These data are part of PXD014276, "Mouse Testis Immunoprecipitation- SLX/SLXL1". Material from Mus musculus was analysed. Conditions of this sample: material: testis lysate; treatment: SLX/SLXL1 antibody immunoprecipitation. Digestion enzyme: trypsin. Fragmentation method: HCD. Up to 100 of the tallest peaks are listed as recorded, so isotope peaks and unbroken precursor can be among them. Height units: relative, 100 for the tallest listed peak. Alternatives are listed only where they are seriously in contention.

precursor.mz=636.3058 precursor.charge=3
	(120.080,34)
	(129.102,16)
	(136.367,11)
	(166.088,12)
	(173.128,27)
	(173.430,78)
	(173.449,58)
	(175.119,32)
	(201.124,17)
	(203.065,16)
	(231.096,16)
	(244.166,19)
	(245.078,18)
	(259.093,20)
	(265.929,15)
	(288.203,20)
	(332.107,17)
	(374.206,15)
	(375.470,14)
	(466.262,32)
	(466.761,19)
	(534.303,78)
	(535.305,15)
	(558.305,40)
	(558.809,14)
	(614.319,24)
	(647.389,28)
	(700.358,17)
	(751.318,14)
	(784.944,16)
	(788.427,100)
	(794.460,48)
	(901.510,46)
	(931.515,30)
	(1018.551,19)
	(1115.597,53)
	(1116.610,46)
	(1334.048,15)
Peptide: LSDEMSEPSHFIPYVR (prob. 99%)
Modified residues: none
Theoretical neutral mass: 1905.8931 Da
Cleavages seen: 8 of 15
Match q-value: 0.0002
Protein: Coiled-coil domain-containing protein 66 (Ccdc66, Q6NS45)
Organism: Mus musculus
Precursor neutral mass: 1905.896 Da
Order not shown by the fragments: L1-S2, D3-E7, P13-V15
Fragment assignments:
| m/z | ion |
|---|---|
| 120.080 | F immonium |
| 173.128 | a2 |
| 175.119 | y1 |
| 201.124 | b2 |
| 203.065 | int SD |
| 245.078 | int DE |
| 332.107 | int SDE |
| 374.206 | int IPY |
| 466.262 | y7++ |
| 466.761 | y7++ isotope |
| 534.303 | y4 |
| 535.305 | y4 isotope |
| 558.305 | y9++ |
| 558.809 | y9++ isotope |
| 614.319 | y10-NH3++ |
| 647.389 | y5 |
| 794.460 | y6 |
| 931.515 | y7 |
| 1018.551 | y8 |
| 1115.597 | y9 |
| 1116.610 | y9 isotope |